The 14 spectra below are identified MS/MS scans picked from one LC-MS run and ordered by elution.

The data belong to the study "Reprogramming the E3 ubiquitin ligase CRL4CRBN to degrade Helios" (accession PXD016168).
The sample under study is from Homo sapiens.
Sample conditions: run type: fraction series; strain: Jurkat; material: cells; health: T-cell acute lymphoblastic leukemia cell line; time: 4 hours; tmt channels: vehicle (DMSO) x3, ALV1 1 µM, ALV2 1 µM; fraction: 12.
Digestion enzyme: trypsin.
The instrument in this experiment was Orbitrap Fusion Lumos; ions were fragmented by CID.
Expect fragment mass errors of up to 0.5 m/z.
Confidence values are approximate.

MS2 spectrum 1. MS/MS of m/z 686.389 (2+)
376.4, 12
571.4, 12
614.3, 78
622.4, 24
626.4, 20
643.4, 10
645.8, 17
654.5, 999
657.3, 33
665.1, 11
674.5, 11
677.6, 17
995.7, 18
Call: [TMT6plex]-M[Oxidation]SYAANLK[TMT6plex]
Conf.: 90%
Peak annotations: 376.4 y1; 657.3 y4-NH3

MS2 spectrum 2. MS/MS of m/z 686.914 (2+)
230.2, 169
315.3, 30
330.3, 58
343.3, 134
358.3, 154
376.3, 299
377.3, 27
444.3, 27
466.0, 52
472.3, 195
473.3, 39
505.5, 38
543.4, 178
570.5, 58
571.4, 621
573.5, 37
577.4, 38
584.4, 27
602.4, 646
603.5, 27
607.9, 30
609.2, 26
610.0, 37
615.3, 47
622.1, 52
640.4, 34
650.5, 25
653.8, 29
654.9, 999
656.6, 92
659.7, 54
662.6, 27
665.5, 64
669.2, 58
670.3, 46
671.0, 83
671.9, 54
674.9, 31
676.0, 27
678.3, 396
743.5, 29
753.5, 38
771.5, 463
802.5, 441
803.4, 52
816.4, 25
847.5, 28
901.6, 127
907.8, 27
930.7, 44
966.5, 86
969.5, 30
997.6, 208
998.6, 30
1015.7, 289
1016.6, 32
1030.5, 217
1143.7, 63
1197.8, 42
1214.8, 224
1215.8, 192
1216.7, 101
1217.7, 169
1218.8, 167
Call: [TMT6plex]-QNVLSPEK[TMT6plex]
Conf.: 98%
Peak annotations: 330.3 a1; 358.3 b1; 376.3 y1; 377.3 y1 iso1; 444.3 a2; 472.3 b2; 473.3 b2 iso1; 505.5 y2; 543.4 a3; 571.4 b3; 584.4 y3-H2O; 602.4 y3; 603.5 y3 iso1; 678.3 precursor-H2O²⁺; 743.5 a5; 753.5 b5-H2O; 771.5 b5; 802.5 y5; 803.4 y5 iso1; 901.6 y6; 997.6 b7; 1015.7 y7; 1016.6 y7 iso1

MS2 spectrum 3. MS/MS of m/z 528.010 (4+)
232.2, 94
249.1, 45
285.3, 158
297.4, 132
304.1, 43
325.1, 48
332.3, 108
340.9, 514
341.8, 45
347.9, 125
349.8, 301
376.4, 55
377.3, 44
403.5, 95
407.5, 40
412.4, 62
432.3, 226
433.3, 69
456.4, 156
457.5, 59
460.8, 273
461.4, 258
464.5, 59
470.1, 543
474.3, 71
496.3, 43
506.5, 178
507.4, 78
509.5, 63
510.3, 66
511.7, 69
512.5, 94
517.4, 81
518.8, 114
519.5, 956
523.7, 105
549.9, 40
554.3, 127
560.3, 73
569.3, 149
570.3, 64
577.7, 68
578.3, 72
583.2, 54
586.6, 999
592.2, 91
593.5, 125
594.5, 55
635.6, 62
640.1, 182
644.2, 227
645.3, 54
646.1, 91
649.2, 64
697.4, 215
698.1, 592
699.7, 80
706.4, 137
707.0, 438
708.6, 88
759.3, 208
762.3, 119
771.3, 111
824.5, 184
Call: [TMT6plex]-LIHTEDPFNDEHQER
Conf.: 99%
Peak annotations: 285.3 y4²⁺; 297.4 b3²⁺; 304.1 y2; 347.9 b4²⁺; 349.8 y5²⁺; 432.3 y3; 433.3 y3 iso1; 456.4 b2; 457.5 b2 iso1; 470.1 b6²⁺; 506.5 y12³⁺; 523.7 precursor-H2O⁴⁺; 569.3 y4; 570.3 y4 iso1; 586.6 y9²⁺; 592.2 b8²⁺; 593.5 b3; 594.5 b3 iso1; 697.4 b10-H2O²⁺; 706.4 b10²⁺; 708.6 y11²⁺

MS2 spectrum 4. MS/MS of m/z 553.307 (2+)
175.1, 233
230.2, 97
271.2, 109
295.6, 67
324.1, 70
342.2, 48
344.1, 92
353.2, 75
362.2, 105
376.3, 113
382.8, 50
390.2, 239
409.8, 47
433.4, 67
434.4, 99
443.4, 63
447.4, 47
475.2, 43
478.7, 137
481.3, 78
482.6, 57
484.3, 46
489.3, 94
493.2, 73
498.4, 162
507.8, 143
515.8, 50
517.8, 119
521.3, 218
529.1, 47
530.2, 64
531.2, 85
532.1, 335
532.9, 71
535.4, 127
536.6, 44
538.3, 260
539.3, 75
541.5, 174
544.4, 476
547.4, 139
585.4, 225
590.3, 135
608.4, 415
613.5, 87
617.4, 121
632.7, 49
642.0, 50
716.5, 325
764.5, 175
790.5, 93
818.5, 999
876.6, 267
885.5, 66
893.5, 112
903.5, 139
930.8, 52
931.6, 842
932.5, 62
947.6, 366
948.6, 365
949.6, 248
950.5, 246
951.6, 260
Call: [TMT6plex]-C[Carbamidomethyl]MSPLLR
Conf.: 98%
Peak annotations: 175.1 y1; 271.2 y2-NH3; 362.2 a1; 390.2 b1; 481.3 y4-NH3; 493.2 a2; 498.4 y4; 521.3 b2; 544.4 precursor-H2O²⁺; 585.4 y5; 590.3 b3-H2O; 608.4 b3; 716.5 y6; 790.5 a5; 818.5 b5; 903.5 a6; 931.6 b6; 932.5 b6 iso1

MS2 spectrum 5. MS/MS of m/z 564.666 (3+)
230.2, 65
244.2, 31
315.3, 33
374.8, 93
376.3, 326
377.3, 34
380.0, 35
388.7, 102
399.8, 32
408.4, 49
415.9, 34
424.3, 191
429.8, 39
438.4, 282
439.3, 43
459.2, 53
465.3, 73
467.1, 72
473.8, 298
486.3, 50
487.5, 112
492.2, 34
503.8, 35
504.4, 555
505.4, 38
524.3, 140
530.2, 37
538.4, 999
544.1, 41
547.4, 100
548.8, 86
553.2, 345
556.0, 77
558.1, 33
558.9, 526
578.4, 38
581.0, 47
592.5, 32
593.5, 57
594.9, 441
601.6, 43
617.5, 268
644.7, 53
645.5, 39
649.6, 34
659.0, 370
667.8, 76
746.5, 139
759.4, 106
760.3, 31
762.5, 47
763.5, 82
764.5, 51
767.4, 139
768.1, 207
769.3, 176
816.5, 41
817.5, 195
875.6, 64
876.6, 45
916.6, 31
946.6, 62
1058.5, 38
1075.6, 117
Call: [TMT6plex]-RENFVAEIQK[TMT6plex]
Conf.: 99%
Peak annotations: 315.3 b3²⁺; 376.3 y1; 377.3 y1 iso1; 388.7 b4²⁺; 438.4 b5²⁺; 473.8 b6²⁺; 487.5 a2 or y2-NH3; 504.4 y2; 505.4 y2 iso1; 538.4 b7²⁺; 558.9 precursor-H2O³⁺; 594.9 b8²⁺; 617.5 y3; 659.0 b9²⁺; 746.5 y4; 759.4 b4-NH3; 760.3 b4-NH3 iso1; 817.5 y5; 875.6 b5; 876.6 b5 iso1; 916.6 y6; 946.6 b6; 1058.5 b7-NH3; 1075.6 b7

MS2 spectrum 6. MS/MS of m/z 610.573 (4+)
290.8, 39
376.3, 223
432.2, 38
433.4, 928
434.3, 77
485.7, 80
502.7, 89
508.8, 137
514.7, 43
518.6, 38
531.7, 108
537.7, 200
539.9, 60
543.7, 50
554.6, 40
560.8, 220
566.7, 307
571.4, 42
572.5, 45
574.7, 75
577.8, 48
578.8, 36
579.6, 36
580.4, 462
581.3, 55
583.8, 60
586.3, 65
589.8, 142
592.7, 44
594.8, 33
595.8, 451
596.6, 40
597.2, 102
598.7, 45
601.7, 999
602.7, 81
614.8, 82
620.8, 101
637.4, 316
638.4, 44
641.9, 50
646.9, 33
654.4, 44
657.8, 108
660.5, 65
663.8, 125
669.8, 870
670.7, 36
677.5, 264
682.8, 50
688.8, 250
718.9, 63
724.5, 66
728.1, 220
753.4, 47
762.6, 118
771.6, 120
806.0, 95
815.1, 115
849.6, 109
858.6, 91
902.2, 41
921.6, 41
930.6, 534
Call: [TMT6plex]-LPQQSHSAFGATSSSSGFGK[TMT6plex]
Conf.: 99%
Peak annotations: 376.3 y1; 433.4 y2; 434.3 y2 iso1; 580.4 y3; 581.3 y3 iso1; 637.4 y4; 638.4 y4 iso1; 641.9 b10²⁺; 677.5 b11²⁺; 724.5 y5; 728.1 b12²⁺; 762.6 b13-H2O²⁺; 771.6 b13²⁺; 806.0 b14-H2O²⁺; 815.1 b14²⁺; 849.6 b15-H2O²⁺; 858.6 b15²⁺; 902.2 b16²⁺; 930.6 b17²⁺

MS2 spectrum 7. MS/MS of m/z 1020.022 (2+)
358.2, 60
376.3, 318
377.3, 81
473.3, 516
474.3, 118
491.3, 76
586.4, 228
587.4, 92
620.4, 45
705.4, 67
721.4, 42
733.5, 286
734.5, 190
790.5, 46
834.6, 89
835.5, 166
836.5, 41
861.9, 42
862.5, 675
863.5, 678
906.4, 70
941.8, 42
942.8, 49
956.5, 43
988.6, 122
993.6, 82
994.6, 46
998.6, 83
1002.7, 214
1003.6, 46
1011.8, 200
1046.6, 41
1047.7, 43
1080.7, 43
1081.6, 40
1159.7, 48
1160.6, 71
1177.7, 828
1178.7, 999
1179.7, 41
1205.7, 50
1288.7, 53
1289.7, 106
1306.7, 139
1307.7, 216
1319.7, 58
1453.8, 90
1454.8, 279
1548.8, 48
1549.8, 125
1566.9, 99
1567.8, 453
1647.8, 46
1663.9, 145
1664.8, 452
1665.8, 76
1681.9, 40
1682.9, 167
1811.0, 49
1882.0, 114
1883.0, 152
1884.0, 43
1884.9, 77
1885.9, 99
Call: [TMT6plex]-QDLFEPSSANTEDK[TMT6plex]
Conf.: 99%
Peak annotations: 358.2 b1; 376.3 y1; 377.3 y1 iso1; 473.3 b2; 491.3 y2; 586.4 b3; 587.4 b3 iso1; 620.4 y3; 705.4 a4; 721.4 y4; 733.5 b4; 834.6 a5; 835.5 y5; 836.5 y5 iso1; 862.5 b5; 906.4 y6; 993.6 y7; 994.6 y7 iso1; 1046.6 b7; 1080.7 y8; 1159.7 y9-H2O; 1160.6 y9-NH3; 1177.7 y9; 1288.7 y10-H2O; 1289.7 y10-NH3; 1306.7 y10; 1453.8 y11; 1549.8 y12-NH3; 1566.9 y12; 1663.9 b13; 1664.8 y13-NH3; 1665.8 y13-NH3 iso1; 1681.9 y13

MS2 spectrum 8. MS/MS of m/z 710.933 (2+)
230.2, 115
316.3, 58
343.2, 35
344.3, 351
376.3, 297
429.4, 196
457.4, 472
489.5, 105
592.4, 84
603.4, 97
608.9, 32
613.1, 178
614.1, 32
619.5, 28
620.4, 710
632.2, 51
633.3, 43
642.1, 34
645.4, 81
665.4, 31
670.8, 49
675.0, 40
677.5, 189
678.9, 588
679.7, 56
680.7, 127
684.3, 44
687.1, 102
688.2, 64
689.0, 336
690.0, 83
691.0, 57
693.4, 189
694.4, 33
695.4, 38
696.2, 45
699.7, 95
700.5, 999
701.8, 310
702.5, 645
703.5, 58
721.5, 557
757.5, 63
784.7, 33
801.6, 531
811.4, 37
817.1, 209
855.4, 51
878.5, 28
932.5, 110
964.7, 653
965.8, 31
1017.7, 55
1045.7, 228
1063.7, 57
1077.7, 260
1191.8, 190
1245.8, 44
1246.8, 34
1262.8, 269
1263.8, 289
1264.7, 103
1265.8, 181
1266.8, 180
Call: [TMT6plex]-NLYTPNIK[TMT6plex]
Conf.: 99%
Peak annotations: 316.3 a1; 344.3 b1; 376.3 y1; 429.4 a2; 457.4 b2; 489.5 y2; 592.4 a3; 603.4 b3-NH3 or y3; 620.4 b3; 700.5 y4; 701.8 precursor-H2O²⁺; 721.5 b4; 801.6 y5; 932.5 b6; 964.7 y6; 965.8 y6 iso1; 1017.7 a7; 1045.7 b7; 1077.7 y7

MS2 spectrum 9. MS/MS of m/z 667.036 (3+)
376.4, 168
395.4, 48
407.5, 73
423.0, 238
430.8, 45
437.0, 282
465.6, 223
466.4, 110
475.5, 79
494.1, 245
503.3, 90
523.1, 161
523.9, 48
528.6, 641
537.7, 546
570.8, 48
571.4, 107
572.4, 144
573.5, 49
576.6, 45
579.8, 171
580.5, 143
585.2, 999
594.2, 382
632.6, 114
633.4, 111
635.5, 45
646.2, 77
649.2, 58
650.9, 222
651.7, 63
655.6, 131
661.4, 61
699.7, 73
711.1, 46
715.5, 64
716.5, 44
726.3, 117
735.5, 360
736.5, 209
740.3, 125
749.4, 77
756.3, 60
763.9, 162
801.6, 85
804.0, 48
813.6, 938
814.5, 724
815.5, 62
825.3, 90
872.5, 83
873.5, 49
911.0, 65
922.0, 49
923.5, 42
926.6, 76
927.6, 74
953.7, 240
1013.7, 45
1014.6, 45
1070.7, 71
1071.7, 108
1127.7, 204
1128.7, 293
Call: [TMT6plex]-LTQYHGGSLPNVSQLR
Conf.: 99%
Peak annotations: 437.0 b5²⁺; 465.6 b6²⁺; 494.1 b7²⁺; 503.3 y4; 528.6 b8-H2O²⁺; 537.7 b8²⁺; 572.4 b3; 573.5 b3 iso1; 594.2 b9²⁺; 735.5 b4; 736.5 b4 iso1; 813.6 y7; 872.5 b5; 873.5 b5 iso1; 926.6 y8; 1013.7 y9; 1070.7 y10; 1127.7 y11

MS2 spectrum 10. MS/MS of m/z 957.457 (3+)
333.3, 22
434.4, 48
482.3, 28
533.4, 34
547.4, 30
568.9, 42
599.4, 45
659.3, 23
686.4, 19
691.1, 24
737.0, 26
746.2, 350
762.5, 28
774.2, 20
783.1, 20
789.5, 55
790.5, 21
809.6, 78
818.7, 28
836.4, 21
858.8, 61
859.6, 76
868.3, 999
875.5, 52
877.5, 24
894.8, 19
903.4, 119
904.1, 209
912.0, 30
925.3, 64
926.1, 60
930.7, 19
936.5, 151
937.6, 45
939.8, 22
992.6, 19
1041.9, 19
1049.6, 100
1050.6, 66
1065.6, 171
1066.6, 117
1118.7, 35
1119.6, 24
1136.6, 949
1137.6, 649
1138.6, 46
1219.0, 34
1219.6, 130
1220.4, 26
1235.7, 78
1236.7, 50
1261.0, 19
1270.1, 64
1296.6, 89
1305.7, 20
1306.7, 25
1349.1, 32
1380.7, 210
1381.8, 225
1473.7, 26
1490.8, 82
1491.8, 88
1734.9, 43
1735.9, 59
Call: [TMT6plex]-VTTEEFEAPM[Oxidation]PSAVSGDDSQLTASR
Conf.: 99%
Peak annotations: 333.3 y3; 434.4 y4; 547.4 y5; 737.0 y15-H2O²⁺; 746.2 y15²⁺; 762.5 y7; 783.1 b12²⁺; 789.5 b5; 790.5 b5 iso1; 809.6 b13-H2O²⁺; 818.7 b13²⁺; 868.3 y17²⁺ or b14²⁺; 877.5 y8; 903.4 y18²⁺; 936.5 b6; 937.6 b6 iso1; 992.6 y9; 1049.6 y10; 1050.6 y10 iso1; 1065.6 b7; 1066.6 b7 iso1; 1136.6 b8 or y11; 1235.7 y12; 1236.7 y12 iso1; 1306.7 y13; 1380.7 b10; 1381.8 b10 iso1; 1473.7 y15-NH3; 1490.8 y15; 1491.8 y15 iso1

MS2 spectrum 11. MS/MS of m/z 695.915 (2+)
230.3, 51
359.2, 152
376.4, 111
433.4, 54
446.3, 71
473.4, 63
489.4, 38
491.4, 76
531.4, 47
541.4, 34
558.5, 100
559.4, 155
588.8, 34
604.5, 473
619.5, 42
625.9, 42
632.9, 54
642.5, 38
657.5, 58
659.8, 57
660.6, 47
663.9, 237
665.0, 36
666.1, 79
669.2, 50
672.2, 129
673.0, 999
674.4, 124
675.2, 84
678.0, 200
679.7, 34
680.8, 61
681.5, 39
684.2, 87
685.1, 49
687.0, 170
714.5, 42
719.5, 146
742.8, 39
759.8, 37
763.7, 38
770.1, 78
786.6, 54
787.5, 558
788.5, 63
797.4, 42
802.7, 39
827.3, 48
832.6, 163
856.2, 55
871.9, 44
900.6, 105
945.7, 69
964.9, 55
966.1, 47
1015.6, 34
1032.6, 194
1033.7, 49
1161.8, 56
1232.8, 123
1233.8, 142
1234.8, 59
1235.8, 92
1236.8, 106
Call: [TMT6plex]-ESEVLDLK[TMT6plex]
Conf.: 95%
Peak annotations: 376.4 y1; 446.3 b2; 473.4 y6²⁺; 489.4 y2; 604.5 y3; 674.4 b4; 687.0 precursor-H2O²⁺; 787.5 b5; 788.5 b5 iso1; 945.7 y6; 1032.6 y7; 1033.7 y7 iso1

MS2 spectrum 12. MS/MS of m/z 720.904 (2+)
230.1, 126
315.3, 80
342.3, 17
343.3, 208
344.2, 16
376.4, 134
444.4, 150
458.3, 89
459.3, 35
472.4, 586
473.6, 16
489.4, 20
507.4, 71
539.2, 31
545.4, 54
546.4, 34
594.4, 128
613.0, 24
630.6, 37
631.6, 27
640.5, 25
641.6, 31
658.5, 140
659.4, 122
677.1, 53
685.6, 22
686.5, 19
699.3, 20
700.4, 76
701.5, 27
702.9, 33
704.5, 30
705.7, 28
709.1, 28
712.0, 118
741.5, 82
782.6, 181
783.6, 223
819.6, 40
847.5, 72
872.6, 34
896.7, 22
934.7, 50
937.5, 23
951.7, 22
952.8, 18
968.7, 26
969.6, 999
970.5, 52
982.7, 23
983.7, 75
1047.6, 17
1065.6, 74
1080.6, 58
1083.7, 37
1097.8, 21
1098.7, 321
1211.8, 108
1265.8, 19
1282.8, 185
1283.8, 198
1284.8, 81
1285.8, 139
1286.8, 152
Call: [TMT6plex]-LEPMFSMK[TMT6plex]
Conf.: 99%
Peak annotations: 315.3 a1; 343.3 b1; 376.4 y1; 444.4 a2; 472.4 b2; 473.6 b2 iso1; 489.4 y2-H2O; 507.4 y2; 594.4 y3; 700.4 b4; 701.5 b4 iso1; 712.0 precursor-H2O²⁺; 741.5 y4; 819.6 a5; 847.5 b5; 872.6 y5; 934.7 b6; 951.7 y6-H2O; 969.6 y6; 970.5 y6 iso1; 1047.6 b7-H2O; 1065.6 b7; 1080.6 y7-H2O; 1098.7 y7

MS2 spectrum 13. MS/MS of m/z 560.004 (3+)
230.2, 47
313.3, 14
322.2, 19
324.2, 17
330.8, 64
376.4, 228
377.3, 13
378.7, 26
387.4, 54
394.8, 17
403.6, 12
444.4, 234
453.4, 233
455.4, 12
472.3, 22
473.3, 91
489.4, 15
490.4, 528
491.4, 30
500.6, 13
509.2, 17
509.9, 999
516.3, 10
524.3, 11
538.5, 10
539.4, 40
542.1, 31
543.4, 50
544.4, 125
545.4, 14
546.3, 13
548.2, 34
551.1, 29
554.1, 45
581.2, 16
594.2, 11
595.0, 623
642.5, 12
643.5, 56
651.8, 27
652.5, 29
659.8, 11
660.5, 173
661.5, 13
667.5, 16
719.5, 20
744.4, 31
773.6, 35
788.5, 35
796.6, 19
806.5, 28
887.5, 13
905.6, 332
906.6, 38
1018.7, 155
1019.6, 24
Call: [TMT6plex]-NLDFSVIVANK[TMT6plex]
Conf.: 99%
Peak annotations: 330.8 y4²⁺; 376.4 y1; 377.3 y1 iso1; 387.4 y5²⁺; 444.4 b6-H2O²⁺; 453.4 b6²⁺; 473.3 y2-NH3; 490.4 y2; 491.4 y2 iso1; 509.9 b7²⁺; 543.4 y3-H2O; 544.4 a3 or y3-NH3; 595.0 b9²⁺; 660.5 y4; 661.5 y4 iso1; 773.6 y5; 788.5 b5-H2O; 806.5 b5; 905.6 b6; 906.6 b6 iso1; 1018.7 b7; 1019.6 b7 iso1

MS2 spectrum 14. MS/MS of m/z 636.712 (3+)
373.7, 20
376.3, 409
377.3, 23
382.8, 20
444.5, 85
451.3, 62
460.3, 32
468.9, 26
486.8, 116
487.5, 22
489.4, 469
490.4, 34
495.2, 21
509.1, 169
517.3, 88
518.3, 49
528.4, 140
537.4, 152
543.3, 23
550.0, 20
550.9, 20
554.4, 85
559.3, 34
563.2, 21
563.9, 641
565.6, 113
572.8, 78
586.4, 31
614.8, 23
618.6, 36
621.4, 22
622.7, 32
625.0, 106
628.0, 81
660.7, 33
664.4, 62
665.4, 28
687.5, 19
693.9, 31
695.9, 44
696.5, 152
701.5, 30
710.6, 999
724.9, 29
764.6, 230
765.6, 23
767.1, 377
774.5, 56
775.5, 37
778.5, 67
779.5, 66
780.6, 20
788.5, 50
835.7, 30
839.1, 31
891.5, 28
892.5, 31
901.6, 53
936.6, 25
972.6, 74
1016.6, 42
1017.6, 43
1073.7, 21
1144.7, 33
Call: [TMT6plex]-STEQILATAQFLK[TMT6plex]
Conf.: 99%
Peak annotations: 376.3 y1; 377.3 y1 iso1; 451.3 b6²⁺; 468.9 y6²⁺; 486.8 b7²⁺; 489.4 y2; 490.4 y2 iso1; 528.4 b8-H2O²⁺; 537.4 b8²⁺; 563.9 b9-H2O²⁺; 628.0 b10-H2O²⁺; 710.6 b11²⁺; 764.6 y4; 765.6 y4 iso1; 767.1 b12²⁺; 788.5 b5; 835.7 y5; 901.6 b6; 936.6 y6; 972.6 b7; 1073.7 b8; 1144.7 b9